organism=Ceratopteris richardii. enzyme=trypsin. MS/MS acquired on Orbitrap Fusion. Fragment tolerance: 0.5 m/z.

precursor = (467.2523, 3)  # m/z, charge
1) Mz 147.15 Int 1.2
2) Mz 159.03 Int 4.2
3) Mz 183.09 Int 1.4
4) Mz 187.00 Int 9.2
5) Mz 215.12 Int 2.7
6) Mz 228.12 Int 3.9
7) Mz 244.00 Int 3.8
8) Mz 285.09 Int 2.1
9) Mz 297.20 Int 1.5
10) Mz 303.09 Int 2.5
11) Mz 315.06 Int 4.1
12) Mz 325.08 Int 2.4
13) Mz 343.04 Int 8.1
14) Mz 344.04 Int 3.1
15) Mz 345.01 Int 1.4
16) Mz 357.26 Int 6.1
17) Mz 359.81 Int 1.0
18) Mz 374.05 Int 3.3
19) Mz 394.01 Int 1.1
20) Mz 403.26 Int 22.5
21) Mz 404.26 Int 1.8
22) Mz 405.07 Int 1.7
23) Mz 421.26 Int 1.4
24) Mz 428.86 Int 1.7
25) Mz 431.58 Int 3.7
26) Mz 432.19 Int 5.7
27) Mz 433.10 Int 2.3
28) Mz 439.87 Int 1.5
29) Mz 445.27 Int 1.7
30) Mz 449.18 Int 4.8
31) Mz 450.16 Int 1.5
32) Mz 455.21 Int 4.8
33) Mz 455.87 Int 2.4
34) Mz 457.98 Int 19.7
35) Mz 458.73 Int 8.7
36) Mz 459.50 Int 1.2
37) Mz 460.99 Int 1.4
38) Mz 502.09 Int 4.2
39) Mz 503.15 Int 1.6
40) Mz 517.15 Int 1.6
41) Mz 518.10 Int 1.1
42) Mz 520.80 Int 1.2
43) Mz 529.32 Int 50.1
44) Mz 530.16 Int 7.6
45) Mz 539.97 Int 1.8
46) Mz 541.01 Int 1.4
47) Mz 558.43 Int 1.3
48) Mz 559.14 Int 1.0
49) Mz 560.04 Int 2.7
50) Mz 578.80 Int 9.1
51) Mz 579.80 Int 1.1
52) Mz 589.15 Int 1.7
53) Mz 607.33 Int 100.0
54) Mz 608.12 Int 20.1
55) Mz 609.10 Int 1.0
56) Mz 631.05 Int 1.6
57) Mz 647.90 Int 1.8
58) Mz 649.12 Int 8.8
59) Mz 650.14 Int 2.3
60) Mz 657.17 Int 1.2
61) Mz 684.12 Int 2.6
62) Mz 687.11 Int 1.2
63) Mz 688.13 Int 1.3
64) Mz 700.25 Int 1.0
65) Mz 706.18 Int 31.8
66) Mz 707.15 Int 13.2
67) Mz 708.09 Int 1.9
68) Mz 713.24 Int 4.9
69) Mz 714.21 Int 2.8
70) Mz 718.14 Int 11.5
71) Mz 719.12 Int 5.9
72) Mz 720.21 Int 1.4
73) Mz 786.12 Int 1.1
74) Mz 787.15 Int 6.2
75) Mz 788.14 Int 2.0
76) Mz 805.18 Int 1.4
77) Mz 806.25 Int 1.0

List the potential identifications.
DAGVDTKPVLDAAK
Probability: 99%
Could also be: nothing close

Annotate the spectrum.
607.33 [y12²⁺], 529.32 [y10²⁺], 457.98 [b5], 187.00 [b2], 578.80 [y11²⁺], 343.04 [b4], 357.26 [y7²⁺], 713.24 [y7], 159.03 [a2], 244.00 [b3], 714.21 [y7 M+1], 325.08 [b4-H2O]

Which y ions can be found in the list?
y7, y10, y11 and y12.

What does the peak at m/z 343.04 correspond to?
That peak, m/z 343.04, is b4: the first 4 residues (DAGV), charge 1+.